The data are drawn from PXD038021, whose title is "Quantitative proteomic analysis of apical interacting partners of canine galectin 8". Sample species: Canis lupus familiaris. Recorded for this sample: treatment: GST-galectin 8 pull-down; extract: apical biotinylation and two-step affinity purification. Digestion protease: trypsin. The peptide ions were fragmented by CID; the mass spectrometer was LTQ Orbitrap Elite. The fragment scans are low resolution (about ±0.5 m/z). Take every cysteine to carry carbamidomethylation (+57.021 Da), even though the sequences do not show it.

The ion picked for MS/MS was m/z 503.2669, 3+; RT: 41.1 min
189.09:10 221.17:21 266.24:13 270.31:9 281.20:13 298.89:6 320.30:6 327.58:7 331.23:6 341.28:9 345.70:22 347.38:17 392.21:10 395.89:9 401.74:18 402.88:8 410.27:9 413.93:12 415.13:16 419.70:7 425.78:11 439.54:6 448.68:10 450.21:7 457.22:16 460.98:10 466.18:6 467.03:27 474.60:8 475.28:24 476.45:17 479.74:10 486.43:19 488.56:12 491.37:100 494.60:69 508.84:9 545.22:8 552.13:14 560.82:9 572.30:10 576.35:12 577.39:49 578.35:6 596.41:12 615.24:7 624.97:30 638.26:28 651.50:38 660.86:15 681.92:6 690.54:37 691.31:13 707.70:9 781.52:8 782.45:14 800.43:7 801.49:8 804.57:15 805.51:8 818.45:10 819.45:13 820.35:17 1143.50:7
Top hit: STQASTLELTEISK
Assignment confidence: 99%
Calculated mass: 1506.7777 Da | Precursor error: +0.8 ppm | Matched intensity: 32% | Order taken from the database: S1-T2, T10-E11, S13-K14
Matched peaks:
b2: 189.09
y3: 347.38
b5-H2O or b9-H2O++: 457.22
y8++: 467.03
b5: 475.28
y10++: 560.82
b6: 576.35
y5: 577.39
y5 isotope: 578.35
y11++: 596.41
b12++: 638.26
y12-H2O++: 651.50
y6: 690.54
b8-H2O: 800.43
b8: 818.45
y7: 819.45
b11-H2O: 1143.50